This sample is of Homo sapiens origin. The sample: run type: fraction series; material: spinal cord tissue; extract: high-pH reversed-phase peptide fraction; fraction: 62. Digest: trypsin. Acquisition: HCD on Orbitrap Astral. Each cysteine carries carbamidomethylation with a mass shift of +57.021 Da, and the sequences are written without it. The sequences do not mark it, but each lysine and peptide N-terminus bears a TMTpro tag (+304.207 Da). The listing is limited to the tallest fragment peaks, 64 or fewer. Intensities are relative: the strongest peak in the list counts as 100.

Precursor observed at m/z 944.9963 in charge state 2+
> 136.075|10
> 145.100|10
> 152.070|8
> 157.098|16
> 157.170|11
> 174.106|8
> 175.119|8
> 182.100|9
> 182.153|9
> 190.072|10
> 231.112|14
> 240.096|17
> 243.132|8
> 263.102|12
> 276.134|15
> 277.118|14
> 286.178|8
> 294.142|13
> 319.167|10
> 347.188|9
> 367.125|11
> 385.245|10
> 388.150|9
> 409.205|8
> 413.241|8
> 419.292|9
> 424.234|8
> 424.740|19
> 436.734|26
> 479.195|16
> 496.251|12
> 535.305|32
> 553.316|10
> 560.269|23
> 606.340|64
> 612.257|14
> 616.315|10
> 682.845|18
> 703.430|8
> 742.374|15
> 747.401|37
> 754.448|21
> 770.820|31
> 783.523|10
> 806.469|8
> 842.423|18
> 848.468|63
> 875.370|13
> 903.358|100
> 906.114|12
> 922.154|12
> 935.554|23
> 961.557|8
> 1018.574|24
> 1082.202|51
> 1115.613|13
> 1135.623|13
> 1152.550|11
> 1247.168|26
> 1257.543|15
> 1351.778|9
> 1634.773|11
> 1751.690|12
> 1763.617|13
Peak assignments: 294.142 (y2) | 535.305 (b2) | 606.340 (b3) | 848.468 (b5) | 961.557 (b6) | 1018.574 (b7) | 276.134 (y2-H2O) | 277.118 (y2-NH3) | 1152.550 (y10-H2O) | 286.178 (internal-TAI) | 413.241 (internal-IELG) | 136.075 (Y immonium)
Top candidate: ETAIELGYLTAEQF [85%] / anything else [15%]
PTMs: only the fixed ones; Formula: C80[13C]7H134N16[15N]2O28; Explained intensity: 25%; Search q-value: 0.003; Protein match: Fumarate hydratase, mitochondrial (FH, P07954); Residues: 484-497; Taxon: Homo sapiens; Measured neutral mass: 1887.978 Da